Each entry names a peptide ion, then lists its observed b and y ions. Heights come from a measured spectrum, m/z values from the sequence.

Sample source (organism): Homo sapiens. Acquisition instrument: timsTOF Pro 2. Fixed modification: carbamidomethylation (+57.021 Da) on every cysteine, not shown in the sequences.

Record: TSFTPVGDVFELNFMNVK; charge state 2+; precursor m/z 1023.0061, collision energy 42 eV
437.20;100 [b4+]
491.26;39 [y4+]
633.32;50 [b6+]
638.33;39 [y5+]
690.35;19 [b7+]
752.38;44 [y6+]
805.37;40 [b8+]
865.46;44 [y7+]
904.44;49 [b9+]
994.50;39 [y8+]
1141.57;28 [y9+]
1180.55;16 [b11+]
1240.64;34 [y10+]
1293.64;36 [b12+]
1355.67;36 [y11+]
1412.69;48 [y12+]
1608.81;21 [y14+]

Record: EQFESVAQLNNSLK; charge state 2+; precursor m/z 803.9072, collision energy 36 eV
258.11;27 [b2+]
260.20;43 [y2+]
347.23;20 [y3+]
405.18;48 [b3+]
461.27;23 [y4+]
534.22;62 [b4+]
575.31;5 [y5+]
621.25;29 [b5+]
688.40;43 [y6+]
720.32;27 [b6+]
791.36;49 [b7+]
816.46;38 [y7+]
887.49;100 [y8+]
919.42;19 [b8+]
986.56;10 [y9+]
1032.50;10 [b9+]
1073.59;58 [y10+]
1146.54;5 [b10+]
1202.64;27 [y11+]
1349.71;10 [y12+]

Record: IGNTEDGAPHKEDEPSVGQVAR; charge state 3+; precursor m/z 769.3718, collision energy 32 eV
246.16;69 [y2+]
386.20;55 [b4+]
407.23;58 [y8++]
471.75;95 [y9++]
515.25;41 [b5+]
529.27;59 [y10++]
530.30;100 [y5+]
625.29;24 [b12++]
629.37;62 [y6+]
630.27;97 [b6+]
657.84;56 [y12++]
682.81;60 [b13++]
716.40;48 [y7+]
747.33;67 [b14++]
758.33;68 [b8+]
774.89;67 [y14++]
795.86;75 [b15++]
813.46;37 [y8+]
839.37;53 [b16++]
896.43;49 [y17++]
942.50;81 [y9+]
960.96;53 [y18++]
992.44;53 [b10+]
1011.48;86 [y19++]
1057.53;52 [y10+]
1068.50;41 [y20++]
1097.01;91 [y21++]
1186.57;10 [y11+]

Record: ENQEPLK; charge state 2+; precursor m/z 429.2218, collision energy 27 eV
244.09;8 [b2+]
260.20;18 [y2+]
357.25;100 [y3+]
372.15;5 [b3+]
486.29;44 [y4+]
501.19;11 [b4+]
598.25;8 [b5+]
614.35;27 [y5+]
711.33;10 [b6+]
728.39;26 [y6+]

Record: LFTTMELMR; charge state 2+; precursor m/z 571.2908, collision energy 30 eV
261.16;10 [b2+]
306.16;9 [y2+]
362.21;6 [b3+]
419.24;12 [y3+]
463.26;7 [b4+]
548.29;24 [y4+]
594.30;4 [b5+]
679.33;32 [y5+]
723.34;4 [b6+]
780.37;36 [y6+]
881.42;100 [y7+]
1028.49;10 [y8+]

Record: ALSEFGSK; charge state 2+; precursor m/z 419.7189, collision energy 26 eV
234.14;40 [y2+]
291.17;76 [y3+]
401.20;30 [b4+]
438.23;32 [y4+]
567.28;45 [y5+]
654.31;100 [y6+]
692.32;18 [b7+]
767.39;45 [y7+]

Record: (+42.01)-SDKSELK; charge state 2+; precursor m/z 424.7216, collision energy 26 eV
260.20;84 [y2+]
373.17;14 [b3+]
389.24;23 [y3+]
460.20;41 [b4+]
476.27;80 [y4+]
589.25;100 [b5+]
604.37;52 [y5+]
702.33;47 [b6+]
719.39;77 [y6+]

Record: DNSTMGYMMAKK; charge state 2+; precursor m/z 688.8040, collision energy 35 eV
230.08;17 [b2+]
275.21;30 [y2+]
317.11;26 [b3+]
346.24;23 [y3+]
418.16;24 [b4+]
477.29;46 [y4+]
549.20;23 [b5+]
606.22;22 [b6+]
608.33;28 [y5+]
769.28;12 [b7+]
771.39;8 [y6+]
828.41;100 [y7+]
900.32;17 [b8+]
959.45;67 [y8+]
1031.36;9 [b9+]
1060.50;37 [y9+]
1102.40;15 [b10+]
1147.53;14 [y10+]

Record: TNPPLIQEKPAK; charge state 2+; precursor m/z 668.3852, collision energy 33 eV
313.15;32 [b3+]
315.20;35 [y3+]
443.30;72 [y4+]
523.29;52 [b5+]
572.34;74 [y5+]
636.37;53 [b6+]
700.40;84 [y6+]
764.43;86 [b7+]
813.48;74 [y7+]
893.47;53 [b8+]
926.57;47 [y8+]
1021.57;57 [b9+]
1023.62;100 [y9+]
1120.67;73 [y10+]

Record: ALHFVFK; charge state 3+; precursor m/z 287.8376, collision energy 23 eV
294.18;55 [y2+]
322.19;100 [b3+]
469.26;59 [b4+]
540.32;46 [y4+]
677.38;27 [y5+]

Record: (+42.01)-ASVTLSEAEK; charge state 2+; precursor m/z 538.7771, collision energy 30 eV
201.09;9 [b2+]
300.16;5 [b3+]
347.19;4 [y3+]
401.20;6 [b4+]
476.24;4 [y4+]
563.27;17 [y5+]
601.32;3 [b6+]
676.35;15 [y6+]
777.40;100 [y7+]
876.47;6 [y8+]
963.50;3 [y9+]

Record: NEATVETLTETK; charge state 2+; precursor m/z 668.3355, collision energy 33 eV
244.09;68 [b2+]
248.16;52 [y2+]
315.13;20 [b3+]
377.20;55 [y3+]
416.18;41 [b4+]
478.25;86 [y4+]
515.25;46 [b5+]
591.33;25 [y5+]
644.29;35 [b6+]
692.38;9 [y6+]
745.34;48 [b7+]
821.43;85 [y7+]
920.49;52 [y8+]
959.47;19 [b9+]
1021.54;100 [y9+]
1088.51;42 [b10+]
1092.58;53 [y10+]